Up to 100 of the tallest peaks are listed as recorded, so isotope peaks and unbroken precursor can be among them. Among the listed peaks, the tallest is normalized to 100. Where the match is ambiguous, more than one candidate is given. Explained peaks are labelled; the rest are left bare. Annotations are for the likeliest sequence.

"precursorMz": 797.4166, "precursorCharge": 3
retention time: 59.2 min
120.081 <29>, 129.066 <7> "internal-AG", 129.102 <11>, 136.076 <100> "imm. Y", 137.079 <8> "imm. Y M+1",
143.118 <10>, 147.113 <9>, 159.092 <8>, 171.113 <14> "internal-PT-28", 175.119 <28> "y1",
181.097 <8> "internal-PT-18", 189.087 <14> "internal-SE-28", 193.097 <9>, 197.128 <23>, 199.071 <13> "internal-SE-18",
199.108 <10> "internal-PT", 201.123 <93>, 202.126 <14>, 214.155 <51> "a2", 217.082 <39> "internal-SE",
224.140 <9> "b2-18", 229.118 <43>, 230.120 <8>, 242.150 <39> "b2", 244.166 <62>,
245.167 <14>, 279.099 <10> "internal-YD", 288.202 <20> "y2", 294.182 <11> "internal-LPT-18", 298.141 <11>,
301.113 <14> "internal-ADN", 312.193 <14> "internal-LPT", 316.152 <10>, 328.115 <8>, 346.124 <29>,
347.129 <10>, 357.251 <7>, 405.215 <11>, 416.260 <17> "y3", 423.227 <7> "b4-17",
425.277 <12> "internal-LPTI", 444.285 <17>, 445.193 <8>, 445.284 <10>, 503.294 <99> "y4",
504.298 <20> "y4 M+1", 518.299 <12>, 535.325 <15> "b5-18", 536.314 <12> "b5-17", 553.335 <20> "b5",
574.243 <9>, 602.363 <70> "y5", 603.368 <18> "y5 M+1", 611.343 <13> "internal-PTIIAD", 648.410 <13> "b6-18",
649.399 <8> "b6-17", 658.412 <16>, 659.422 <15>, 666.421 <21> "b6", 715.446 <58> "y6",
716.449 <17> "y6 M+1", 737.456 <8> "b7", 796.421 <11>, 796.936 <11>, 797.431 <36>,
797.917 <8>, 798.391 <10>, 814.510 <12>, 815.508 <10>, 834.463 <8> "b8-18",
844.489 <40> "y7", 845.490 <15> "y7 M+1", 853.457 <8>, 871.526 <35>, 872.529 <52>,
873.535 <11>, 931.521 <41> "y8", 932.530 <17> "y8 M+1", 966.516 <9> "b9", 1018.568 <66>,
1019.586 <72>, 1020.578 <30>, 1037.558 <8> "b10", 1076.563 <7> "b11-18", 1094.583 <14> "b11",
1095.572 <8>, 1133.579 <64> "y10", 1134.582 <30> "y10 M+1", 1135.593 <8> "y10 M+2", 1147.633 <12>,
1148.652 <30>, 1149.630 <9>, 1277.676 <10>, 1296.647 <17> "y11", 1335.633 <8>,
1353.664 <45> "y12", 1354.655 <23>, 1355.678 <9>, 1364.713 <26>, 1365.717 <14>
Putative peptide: QLPTIIADNAGYDSSELVSQLR
Reliability: 0.99
Elemental formula: C103H168N28O37; Monoisotopic mass: 2389.2125 Da; Intensity explained: 53%; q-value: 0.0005; Residues the ladder does not order: Q1-L2, P3-I5, D8-N9, D13-S14

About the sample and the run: Proteomic comparison of mechanical injury-induced cysts and early stolons of the immortal jellyfish Turritopsis sp., focusing on extracellular signal sensing and translation initiation. Three biological replicates of each stage were analysed label-free. The sample: organism: Turritopsis sp; material: cyst; treatment: mechanical injury. Proteolysis: trypsin. Fragment spectra were generated by HCD and measured on LTQ Orbitrap.